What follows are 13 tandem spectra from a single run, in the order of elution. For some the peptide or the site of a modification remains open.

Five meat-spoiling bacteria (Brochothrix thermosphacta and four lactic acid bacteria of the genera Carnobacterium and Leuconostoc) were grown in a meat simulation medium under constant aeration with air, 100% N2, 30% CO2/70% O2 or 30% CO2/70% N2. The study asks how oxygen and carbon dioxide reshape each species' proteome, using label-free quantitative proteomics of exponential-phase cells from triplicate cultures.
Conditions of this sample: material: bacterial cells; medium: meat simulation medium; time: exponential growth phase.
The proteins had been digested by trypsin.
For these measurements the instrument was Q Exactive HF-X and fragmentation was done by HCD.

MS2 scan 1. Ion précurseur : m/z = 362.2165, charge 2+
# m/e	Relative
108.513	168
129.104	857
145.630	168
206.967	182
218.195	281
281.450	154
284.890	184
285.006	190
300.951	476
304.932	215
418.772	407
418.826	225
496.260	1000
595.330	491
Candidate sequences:
  KAVTPAH, 0.60
Interpreted peaks:
y6: 595.330

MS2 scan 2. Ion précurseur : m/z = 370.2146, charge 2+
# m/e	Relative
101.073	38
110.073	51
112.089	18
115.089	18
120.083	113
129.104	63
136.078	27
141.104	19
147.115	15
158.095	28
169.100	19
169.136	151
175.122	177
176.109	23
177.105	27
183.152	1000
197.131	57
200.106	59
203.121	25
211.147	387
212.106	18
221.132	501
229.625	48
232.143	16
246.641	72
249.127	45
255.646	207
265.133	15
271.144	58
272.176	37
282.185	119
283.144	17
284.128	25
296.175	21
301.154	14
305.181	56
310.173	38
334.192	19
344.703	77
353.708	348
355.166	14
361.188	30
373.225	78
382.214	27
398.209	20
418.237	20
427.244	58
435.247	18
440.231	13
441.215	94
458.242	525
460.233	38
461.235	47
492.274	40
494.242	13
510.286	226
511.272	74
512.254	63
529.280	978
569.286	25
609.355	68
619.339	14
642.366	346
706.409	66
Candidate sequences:
  PIAPGER, 0.98
Theoretical neutral mass: 738.4024 Da
Interpreted peaks:
a2: 183.152
y5: 529.280
y4: 458.242
b2: 211.147
y6: 642.366
y1: 175.122
b3: 282.185
y4-NH3: 441.215
y5-H2O: 511.272
y5-NH3: 512.254
y4 2+: 229.625
y3: 361.188
y1-NH3: 158.095
internal PGE: 284.128
internal AP-CO: 141.104
internal AP: 169.100
imm(R-NH3): 112.089
internal APGE: 355.166
y4-H2O: 440.231

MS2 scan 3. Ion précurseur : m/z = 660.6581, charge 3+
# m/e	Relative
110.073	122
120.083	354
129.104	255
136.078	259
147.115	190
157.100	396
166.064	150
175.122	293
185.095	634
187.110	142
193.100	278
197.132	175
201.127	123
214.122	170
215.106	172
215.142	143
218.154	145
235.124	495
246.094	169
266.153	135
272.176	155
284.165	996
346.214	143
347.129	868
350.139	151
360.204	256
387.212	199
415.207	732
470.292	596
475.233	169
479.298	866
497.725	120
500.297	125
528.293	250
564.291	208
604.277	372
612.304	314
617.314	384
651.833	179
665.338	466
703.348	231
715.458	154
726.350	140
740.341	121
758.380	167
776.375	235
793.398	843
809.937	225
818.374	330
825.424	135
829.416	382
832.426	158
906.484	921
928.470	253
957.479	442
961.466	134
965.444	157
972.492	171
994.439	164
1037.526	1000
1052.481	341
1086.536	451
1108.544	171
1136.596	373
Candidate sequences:
  KSLDEGQAVSFDVEDGQR, 0.99
Theoretical neutral mass: 1978.9232 Da
Interpreted peaks:
b8 2+: 415.207
b8: 829.416
y5: 604.277
imm(F): 120.083
y9: 1052.481
y7: 818.374
b6-H2O: 612.304
y1: 175.122
y3: 360.204
y6: 703.348
y4: 475.233
b7: 758.380
y8: 965.444
internal SFD: 350.139

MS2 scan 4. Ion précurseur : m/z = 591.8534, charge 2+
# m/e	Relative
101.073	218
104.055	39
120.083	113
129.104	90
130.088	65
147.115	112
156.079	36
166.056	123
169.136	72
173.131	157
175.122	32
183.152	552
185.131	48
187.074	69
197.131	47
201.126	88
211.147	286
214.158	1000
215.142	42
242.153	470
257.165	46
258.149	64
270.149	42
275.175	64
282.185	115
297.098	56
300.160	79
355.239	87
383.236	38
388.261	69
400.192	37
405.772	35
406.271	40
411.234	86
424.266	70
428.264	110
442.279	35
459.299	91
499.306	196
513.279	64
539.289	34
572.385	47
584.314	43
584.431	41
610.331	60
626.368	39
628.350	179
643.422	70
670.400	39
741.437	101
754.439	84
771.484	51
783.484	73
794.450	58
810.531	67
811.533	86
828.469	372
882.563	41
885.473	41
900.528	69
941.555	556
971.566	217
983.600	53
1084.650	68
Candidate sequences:
  (+57.02)-AILSLEAPVGR, 0.65
Interpreted peaks:
a2: 214.158
y9: 941.555
b2: 242.153
y8: 828.469
a1: 101.073
y5: 499.306
y6: 628.350
internal LS-CO: 173.131
y4: 428.264
y7: 741.437
internal LS: 201.126
b3: 355.239
internal PV-CO: 169.136
b4-H2O: 424.266
internal PV: 197.131
y1: 175.122

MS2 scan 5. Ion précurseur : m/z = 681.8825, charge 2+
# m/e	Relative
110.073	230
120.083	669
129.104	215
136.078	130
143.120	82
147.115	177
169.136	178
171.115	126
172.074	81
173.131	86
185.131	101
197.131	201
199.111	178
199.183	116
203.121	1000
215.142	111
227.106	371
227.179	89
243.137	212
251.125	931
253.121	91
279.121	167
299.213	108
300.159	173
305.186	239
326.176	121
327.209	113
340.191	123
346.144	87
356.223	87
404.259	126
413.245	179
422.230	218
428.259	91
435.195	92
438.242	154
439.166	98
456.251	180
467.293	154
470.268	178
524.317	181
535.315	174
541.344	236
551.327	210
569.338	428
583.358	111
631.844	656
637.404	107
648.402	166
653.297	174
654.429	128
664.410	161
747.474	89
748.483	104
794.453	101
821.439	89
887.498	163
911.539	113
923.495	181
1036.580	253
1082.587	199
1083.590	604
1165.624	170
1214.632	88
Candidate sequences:
  VPELENYLVGTK isolated at M+1, 0.99
Theoretical neutral mass: 1360.7238 Da
Interpreted peaks:
y11 2+: 631.844
y9: 1036.580
y3: 305.186
y1-H2O: 129.104
b2: 197.131
y8: 923.495
a2: 169.136
y1: 147.115
y10: 1165.624
imm(Y): 136.078
y4: 404.259
b3: 326.176
y7: 794.453

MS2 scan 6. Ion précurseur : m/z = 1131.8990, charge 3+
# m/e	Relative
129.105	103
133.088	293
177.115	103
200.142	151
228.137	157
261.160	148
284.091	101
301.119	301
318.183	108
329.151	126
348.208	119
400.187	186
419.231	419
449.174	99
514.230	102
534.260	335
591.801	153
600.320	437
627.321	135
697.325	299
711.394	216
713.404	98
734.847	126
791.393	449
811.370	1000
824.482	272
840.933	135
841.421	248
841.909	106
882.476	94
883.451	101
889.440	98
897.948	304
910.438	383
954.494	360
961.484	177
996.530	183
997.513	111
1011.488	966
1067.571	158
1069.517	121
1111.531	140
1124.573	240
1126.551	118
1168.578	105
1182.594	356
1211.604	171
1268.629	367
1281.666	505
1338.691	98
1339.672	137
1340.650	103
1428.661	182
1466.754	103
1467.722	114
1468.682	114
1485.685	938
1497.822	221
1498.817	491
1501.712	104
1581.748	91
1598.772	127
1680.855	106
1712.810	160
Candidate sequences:
  IPHLSYIGDADVGQDVNIGC(+57.02)GSITVNYDGTNK isolated at M+1, 0.99
Theoretical neutral mass: 3391.5990 Da
Interpreted peaks:
y7: 811.370
y9: 1011.488
y14: 1485.685
b12: 1281.666
b15 2+: 791.393
y4: 419.231
y8: 910.438
y12: 1268.629
b18 2+: 954.494
b11: 1182.594
y5: 534.260
b17 2+: 897.948
internal GQD: 301.119
y6: 697.325
b7: 824.482
y10: 1124.573
b6: 711.394
internal DVGQ: 400.187
b9: 996.530
y13: 1428.661
y11: 1211.604
y16: 1712.810
b10: 1067.571
internal NI: 228.137
b11 2+: 591.801
internal NI-CO: 200.142
y2: 261.160
b26-H2O 2+: 1339.672
b16 2+: 840.933
y15: 1598.772
internal DVN: 329.151
b3: 348.208
b16: 1680.855
y1-H2O: 129.105
b14: 1466.754
b13: 1338.691
b17-NH3 2+: 889.440

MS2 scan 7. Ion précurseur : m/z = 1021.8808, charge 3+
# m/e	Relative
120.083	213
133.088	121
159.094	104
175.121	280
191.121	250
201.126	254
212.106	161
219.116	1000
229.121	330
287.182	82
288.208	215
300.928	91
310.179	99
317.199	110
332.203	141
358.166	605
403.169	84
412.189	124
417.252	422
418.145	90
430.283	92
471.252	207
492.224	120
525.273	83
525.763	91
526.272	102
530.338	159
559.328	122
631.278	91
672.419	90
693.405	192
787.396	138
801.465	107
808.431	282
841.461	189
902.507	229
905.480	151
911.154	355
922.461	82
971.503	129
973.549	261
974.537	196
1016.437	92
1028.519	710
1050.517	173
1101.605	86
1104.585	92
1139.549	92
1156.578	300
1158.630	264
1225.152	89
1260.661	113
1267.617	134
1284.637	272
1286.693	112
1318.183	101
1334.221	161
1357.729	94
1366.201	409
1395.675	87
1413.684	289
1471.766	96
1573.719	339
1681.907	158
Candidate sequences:
  FALPNAEIM(+15.99)IHQPLGGAQGQATEIEIAAR isolated at M+1, 0.95
Theoretical neutral mass: 3061.5655 Da
Interpreted peaks:
b2: 219.116
y26 2+: 1366.201
y1: 175.121
y11: 1158.630
y9: 973.549
a2: 191.121
y8: 902.507
imm(F): 120.083
y17 2+: 841.461
y26-CH4SO 2+: 1334.221
y17: 1681.907
y18 2+: 905.480
b3: 332.203
internal PNAE: 412.189
y5: 559.328
y24 2+: 1260.661
y12: 1286.693
y3: 317.199
y7: 801.465
b5-NH3: 526.272
y15: 1471.766
y13: 1357.729
y4: 430.283
y6: 672.419
y23 2+: 1225.152
y10: 1101.605
internal PNAEI: 525.273

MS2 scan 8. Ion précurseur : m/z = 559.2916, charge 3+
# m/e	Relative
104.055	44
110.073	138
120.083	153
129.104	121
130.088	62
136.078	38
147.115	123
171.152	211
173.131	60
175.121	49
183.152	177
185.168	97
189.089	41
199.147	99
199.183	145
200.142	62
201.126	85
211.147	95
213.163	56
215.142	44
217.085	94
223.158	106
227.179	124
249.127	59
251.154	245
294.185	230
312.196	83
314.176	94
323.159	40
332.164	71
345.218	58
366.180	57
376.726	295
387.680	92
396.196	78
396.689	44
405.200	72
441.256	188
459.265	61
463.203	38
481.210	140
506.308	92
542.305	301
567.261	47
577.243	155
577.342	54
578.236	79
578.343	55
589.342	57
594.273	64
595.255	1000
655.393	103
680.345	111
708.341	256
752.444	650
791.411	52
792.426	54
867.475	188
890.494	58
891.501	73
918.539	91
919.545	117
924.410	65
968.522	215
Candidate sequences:
  HLN(+0.98)DNITDPITFFK, 0.98
Theoretical neutral mass: 1674.8253 Da
Interpreted peaks:
b5: 595.255
y6: 752.444
y4: 542.305
y6 2+: 376.726
b6: 708.341
b2: 251.154
y2: 294.185
y8: 968.522
y3: 441.256
y7: 867.475
internal PI-CO: 183.152
b5-H2O: 577.243
imm(F): 120.083
b4: 481.210
imm(H): 110.073
y1: 147.115
y1-H2O: 129.104
a6: 680.345
a2: 223.158
y5: 655.393
internal PI: 211.147
internal TD: 217.085
internal PIT: 312.196
b7-H2O 2+: 396.196
b7 2+: 405.200
b8: 924.410
y1-NH3: 130.088
internal PITF: 459.265
internal TF: 249.127
b3: 366.180
a5: 567.261
b7-NH3 2+: 396.689
internal IT: 215.142
internal TD-CO: 189.089
b4-H2O: 463.203

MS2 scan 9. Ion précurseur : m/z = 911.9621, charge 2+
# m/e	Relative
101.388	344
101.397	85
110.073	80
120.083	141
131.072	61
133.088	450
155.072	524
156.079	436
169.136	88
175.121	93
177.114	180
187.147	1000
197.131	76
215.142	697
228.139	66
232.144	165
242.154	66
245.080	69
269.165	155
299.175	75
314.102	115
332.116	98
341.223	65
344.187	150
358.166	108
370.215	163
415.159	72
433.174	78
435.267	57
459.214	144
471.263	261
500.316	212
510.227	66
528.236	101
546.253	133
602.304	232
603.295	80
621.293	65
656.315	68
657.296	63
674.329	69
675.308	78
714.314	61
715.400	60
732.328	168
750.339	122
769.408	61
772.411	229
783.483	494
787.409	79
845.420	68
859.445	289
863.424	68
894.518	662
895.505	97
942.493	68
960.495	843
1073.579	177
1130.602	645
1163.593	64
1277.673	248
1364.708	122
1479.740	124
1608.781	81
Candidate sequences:
  TLEDSFGITSGLMTTIH, 0.99
Theoretical neutral mass: 1821.8819 Da
Interpreted peaks:
a2: 187.147
y9: 960.495
b2: 215.142
y11: 1130.602
y1: 156.079
y8: 859.445
y4: 471.263
y12: 1277.673
y5: 602.304
y7: 772.411
y10: 1073.579
b7-H2O: 732.328
y3: 370.215
y2: 269.165
b3: 344.187
b4: 459.214
imm(F): 120.083
b5: 546.253
y14: 1479.740
y13: 1364.708
b7: 750.339
internal EDS-H2O: 314.102
internal LED: 358.166
b5-H2O: 528.236
internal EDS: 332.116
y15: 1608.781
imm(H): 110.073
b6-H2O: 675.308
b2-H2O: 197.131
internal ED: 245.080
b8: 863.424
b8-H2O: 845.420
y9-H2O: 942.493

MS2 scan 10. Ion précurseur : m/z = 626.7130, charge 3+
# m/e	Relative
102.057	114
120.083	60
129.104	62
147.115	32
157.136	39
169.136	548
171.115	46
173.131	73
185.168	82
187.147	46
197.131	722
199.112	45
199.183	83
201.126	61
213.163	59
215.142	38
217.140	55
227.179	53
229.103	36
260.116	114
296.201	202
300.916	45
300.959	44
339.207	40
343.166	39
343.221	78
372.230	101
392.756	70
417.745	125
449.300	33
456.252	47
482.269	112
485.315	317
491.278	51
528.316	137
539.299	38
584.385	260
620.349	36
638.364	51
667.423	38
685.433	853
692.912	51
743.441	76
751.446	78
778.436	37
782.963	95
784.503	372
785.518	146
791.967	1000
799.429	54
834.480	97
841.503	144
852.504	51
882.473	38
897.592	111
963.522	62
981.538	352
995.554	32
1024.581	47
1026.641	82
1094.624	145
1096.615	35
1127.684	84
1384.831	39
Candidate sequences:
  VPVPTGSLTELVTVLD(-18.01)KK, 0.85
Theoretical neutral mass: 1877.0874 Da
Interpreted peaks:
y15 2+: 791.967
y6: 685.433
b2: 197.131
a2: 169.136
y7: 784.503
b10: 981.538
y4: 485.315
y5: 584.385
b3: 296.201
b11: 1094.624
y16 2+: 841.503
y15 3+: 528.316
imm(E): 102.057
y8: 897.592
y3: 372.230
b9-H2O: 834.480
y15-H2O 2+: 782.963
y10: 1127.684
y9: 1026.641
internal LV-CO: 185.168
y6 2+: 343.221
b8: 751.446
y14 2+: 743.441
internal SL-CO: 173.131
y7 2+: 392.756
b10-H2O: 963.522
y1-H2O: 129.104
internal SL: 201.126
internal LV: 213.163
y13 2+: 692.912
b7: 638.364
internal PTGSL: 456.252
internal LT-CO: 187.147
internal PT-CO: 171.115
internal PT: 199.112
internal LD(-18.01)K: 339.207
internal PTGS: 343.166
y13: 1384.831
internal LT: 215.142
y6-H2O: 667.423
b7-H2O: 620.349
y8 2+: 449.300
y1: 147.115

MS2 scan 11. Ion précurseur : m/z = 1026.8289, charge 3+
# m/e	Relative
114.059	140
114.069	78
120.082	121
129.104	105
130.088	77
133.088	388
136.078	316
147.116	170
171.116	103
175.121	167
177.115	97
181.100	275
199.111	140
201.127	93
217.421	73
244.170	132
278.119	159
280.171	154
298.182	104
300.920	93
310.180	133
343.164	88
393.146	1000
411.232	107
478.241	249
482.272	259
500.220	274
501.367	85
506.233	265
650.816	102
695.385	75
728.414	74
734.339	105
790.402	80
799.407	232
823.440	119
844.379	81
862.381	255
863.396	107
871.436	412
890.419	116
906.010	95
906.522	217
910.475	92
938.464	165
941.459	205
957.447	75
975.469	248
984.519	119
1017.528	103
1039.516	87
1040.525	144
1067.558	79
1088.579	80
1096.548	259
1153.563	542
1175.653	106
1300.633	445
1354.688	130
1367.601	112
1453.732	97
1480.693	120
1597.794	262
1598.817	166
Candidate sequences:
  YNDIPTWDYAQLPTVFGGTDQNVATYK isolated at M+1, 0.85
Theoretical neutral mass: 3076.4454 Da
Interpreted peaks:
b3: 393.146
y11: 1153.563
y12: 1300.633
imm(Y): 136.078
internal PT-H2O: 181.100
internal PTWD: 500.220
b4: 506.233
y15: 1597.794
y4: 482.272
y10: 1096.548
y15 2+: 799.407
y1: 147.116
y8: 938.464
b2: 278.119
internal PTV-H2O: 280.171
y9 isotope: 1040.525
internal PT: 199.111
y2: 310.180
imm(F): 120.082
b12: 1480.693
y7: 823.440
b7: 890.419
b11: 1367.601
y3: 411.232
y1-H2O: 129.104
internal PTV: 298.182
internal VA: 171.116
y12 2+: 650.816
internal TV: 201.127
internal NDI: 343.164
y9: 1039.516
y15-H2O 2+: 790.402
y1-NH3: 130.088
y6: 695.385

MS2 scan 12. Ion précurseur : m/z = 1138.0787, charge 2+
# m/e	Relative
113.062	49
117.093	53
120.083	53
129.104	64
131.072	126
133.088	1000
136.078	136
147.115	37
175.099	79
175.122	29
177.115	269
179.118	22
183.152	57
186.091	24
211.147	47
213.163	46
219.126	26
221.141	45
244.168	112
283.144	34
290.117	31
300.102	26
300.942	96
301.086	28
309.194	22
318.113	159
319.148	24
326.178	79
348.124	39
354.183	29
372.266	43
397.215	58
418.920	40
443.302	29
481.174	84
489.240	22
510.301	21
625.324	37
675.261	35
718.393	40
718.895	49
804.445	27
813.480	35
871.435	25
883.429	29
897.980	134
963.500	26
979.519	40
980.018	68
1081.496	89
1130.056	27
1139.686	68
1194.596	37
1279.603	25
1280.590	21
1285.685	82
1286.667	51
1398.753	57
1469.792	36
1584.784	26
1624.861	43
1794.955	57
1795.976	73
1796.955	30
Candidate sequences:
  DW(+15.99)YPLDAIDEEVQELAKPK, 0.75
Interpreted peaks:
b2: 318.113
imm(Y): 136.078
y16 2+: 897.980
y2: 244.168
b3: 481.174
y11: 1285.685
y17 2+ isotope: 980.018
y1-H2O: 129.104
y12: 1398.753
y16: 1794.955
y3: 372.266
y17 2+: 979.519
internal PLDAID: 625.324
y1: 147.115
y13: 1469.792
y7: 813.480
a2: 290.117
y4: 443.302
y14: 1584.784
b2-H2O: 300.102
internal YPLD: 489.240

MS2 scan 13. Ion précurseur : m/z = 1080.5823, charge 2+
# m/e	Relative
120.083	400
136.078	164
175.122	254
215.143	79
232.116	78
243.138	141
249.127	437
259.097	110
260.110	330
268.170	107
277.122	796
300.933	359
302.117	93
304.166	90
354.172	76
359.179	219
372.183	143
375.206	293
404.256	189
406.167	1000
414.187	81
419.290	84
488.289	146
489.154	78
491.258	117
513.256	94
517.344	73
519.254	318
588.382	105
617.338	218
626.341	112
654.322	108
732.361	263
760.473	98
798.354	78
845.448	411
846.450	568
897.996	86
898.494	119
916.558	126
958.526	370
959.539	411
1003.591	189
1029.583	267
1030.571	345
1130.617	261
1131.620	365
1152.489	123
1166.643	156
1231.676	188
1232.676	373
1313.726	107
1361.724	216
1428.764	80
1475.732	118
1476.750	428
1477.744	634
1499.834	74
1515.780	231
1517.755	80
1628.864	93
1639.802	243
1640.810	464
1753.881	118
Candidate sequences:
  VC(+57.02)VATLSDFYSGVTAAIGSLK isolated at M+1, 0.90
Theoretical neutral mass: 2158.0980 Da
Interpreted peaks:
imm(F): 120.083
b2: 260.110
y15: 1515.780
b3: 359.179
y4: 404.256
y11: 1003.591
imm(Y): 136.078
y12: 1166.643
y10: 916.558
b6-H2O: 626.341
y13: 1313.726
y6: 588.382
y8: 760.473
b5-H2O: 513.256
y16: 1628.864
y14: 1428.764
a2: 232.116
y5: 517.344